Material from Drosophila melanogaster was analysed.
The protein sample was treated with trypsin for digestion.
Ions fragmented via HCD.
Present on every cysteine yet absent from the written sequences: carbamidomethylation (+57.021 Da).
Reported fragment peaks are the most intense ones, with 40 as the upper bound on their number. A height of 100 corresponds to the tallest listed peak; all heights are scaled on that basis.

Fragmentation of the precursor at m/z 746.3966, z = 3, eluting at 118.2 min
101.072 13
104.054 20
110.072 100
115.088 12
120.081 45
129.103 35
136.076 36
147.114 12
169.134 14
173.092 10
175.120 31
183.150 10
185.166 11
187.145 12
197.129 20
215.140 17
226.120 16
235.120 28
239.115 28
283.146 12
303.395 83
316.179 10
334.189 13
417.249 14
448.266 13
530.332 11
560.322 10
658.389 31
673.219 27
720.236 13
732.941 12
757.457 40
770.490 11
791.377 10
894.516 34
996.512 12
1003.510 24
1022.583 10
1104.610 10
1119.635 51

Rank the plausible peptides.
VPHTLFYEMPQHVQLLER [99%]

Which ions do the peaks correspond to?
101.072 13 immonium Q
104.054 20 immonium M
110.072 100 immonium H
115.088 12 n/a
120.081 45 immonium F
129.103 35 n/a
136.076 36 immonium Y
147.114 12 n/a
169.134 14 a2
173.092 10 n/a
175.120 31 y1
183.150 10 n/a
185.166 11 n/a
187.145 12 internal TL-CO
197.129 20 b2
215.140 17 internal TL
226.120 16 internal PQ
235.120 28 internal PH
239.115 28 internal HT
283.146 12 n/a
303.395 83 n/a
316.179 10 b3-H2O
334.189 13 b3
417.249 14 y3
448.266 13 n/a
530.332 11 y4
560.322 10 y9^2+
658.389 31 y5
673.219 27 n/a
720.236 13 n/a
732.941 12 n/a
757.457 40 y6
770.490 11 n/a
791.377 10 n/a
894.516 34 y7
996.512 12 n/a
1003.510 24 n/a
1022.583 10 y8
1104.610 10 n/a
1119.635 51 y9

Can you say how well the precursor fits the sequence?
The calculated m/z equals 746.3894; accordingly, the error equals +9.7 ppm.

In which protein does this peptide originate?
von Willebrand factor A domain-containing protein 8 (c12.2, M9PHH0), residues 743 to 760.